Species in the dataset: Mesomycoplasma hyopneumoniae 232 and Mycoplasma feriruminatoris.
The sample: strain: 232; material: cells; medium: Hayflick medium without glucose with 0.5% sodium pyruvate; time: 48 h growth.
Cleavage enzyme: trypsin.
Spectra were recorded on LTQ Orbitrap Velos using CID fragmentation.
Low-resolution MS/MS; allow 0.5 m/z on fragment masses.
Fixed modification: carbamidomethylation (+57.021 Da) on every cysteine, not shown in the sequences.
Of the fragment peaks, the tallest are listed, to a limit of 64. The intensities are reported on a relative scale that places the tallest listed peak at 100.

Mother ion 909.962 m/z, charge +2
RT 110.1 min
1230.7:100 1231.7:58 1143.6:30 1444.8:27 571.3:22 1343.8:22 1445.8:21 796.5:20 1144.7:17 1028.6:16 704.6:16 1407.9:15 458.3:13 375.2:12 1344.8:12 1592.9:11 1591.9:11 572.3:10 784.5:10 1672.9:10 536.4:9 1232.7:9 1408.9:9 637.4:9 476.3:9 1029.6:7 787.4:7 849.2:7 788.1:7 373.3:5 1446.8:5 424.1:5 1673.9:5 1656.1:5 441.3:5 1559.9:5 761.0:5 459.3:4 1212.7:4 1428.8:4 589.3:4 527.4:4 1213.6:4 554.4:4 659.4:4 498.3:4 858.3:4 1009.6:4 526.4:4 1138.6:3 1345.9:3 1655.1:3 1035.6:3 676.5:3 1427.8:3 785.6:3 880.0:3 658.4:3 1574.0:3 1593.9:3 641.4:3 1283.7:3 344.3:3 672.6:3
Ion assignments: 373.3 y3 +LIK, 536.4 y4 +Y, 637.4 y5 +T, 784.5 y6 +F, 1028.6 y8 +ED, 1143.6 y9 +D, 1230.7 y10 +S, 1343.8 y11 +I, 672.6 y11(2+), 1444.8 y12 +T, 1591.9 y13 +F, 796.5 y13(2+), 375.2 b3 +NLF, 476.3 b4 +T, 589.3 b5 +I, 676.5 b6 +S, 1035.6 b9 +DED, 1283.7 b11 +FT, 1559.9 b13 +YL, 1672.9 b14 +I, 441.3 y7-18(2+), 1212.7 y10-18, 1427.8 y12-17, 1574.0 y13-18, 787.4 y13-18(2+), 458.3 b4-18, 571.3 b5-18, 658.4 b6-18, 659.4 b6-17, 1428.8 b12-18, 785.6 y6 13C, 1029.6 y8 13C, 1144.7 y9 13C, 1231.7 y10 13C, 1344.8 y11 13C, 1445.8 y12 13C, 1592.9 y13 13C, 1673.9 b14 13C
Sequences that fit: {"NLFTISDEDFTYLIK": 0.99}
Monoisotopic mass: 1817.9087 Da; Backbone bonds with an ion: 12 of 14; Protein match: HIT domain-containing protein (mhp365, Q600T9); Protein positions: 50-64; Taxon: Mesomycoplasma hyopneumoniae